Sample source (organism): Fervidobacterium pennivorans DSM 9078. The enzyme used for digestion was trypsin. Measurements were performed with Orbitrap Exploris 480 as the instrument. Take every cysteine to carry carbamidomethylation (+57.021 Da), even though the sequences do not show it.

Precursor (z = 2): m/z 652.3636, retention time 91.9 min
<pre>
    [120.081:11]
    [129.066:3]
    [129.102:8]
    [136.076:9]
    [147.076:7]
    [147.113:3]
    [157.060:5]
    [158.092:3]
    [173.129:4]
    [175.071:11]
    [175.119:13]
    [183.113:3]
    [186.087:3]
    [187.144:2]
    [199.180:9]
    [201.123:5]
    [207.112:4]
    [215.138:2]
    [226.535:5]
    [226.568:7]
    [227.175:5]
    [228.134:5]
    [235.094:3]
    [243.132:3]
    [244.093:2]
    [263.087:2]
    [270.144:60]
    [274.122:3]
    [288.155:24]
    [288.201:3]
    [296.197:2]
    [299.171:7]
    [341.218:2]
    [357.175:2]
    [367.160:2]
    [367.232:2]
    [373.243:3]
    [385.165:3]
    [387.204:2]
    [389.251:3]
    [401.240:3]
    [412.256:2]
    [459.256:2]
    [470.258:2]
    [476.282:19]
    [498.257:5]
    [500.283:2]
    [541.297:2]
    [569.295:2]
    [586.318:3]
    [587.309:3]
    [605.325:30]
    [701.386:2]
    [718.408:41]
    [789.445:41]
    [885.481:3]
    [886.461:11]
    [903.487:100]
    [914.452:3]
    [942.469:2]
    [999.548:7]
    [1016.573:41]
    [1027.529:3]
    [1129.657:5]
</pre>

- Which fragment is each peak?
  y1 +R (175.119); y2 +L (288.201); y3 +T (389.251); y4 +S (476.282); y5 +E (605.325); y6 +L (718.408); y7 +A (789.445); y8 +N (903.487); y9 +L (1016.573); y10 +L (1129.657); b2 +SS (175.071); b3 +L (288.155); b4 +L (401.240); b6 +NA (586.318); y1-NH3 (158.092); y4-NH3 (459.256); y5-H2O (587.309); y6-NH3 (701.386); y8-H2O (885.481); y8-NH3 (886.461); y9-NH3 (999.548); b2-H2O (157.060); b3-H2O (270.144); b5-NH3 (498.257); b6-NH3 (569.295); a2 (147.076); a4 (373.243); internal-SL-CO (173.129); internal-SL-H2O (183.113); internal-NA (186.087); internal-TL-CO (187.144); internal-LL-CO (199.180); internal-SL (201.123); internal-TL (215.138); internal-LL (227.175); internal-LN (228.134); internal-LE (243.132); internal-LNA (299.171); internal-LLN (341.218); internal-LLNA (412.256)

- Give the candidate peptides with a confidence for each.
  SSLLNALESTLR
Reliability: 0.99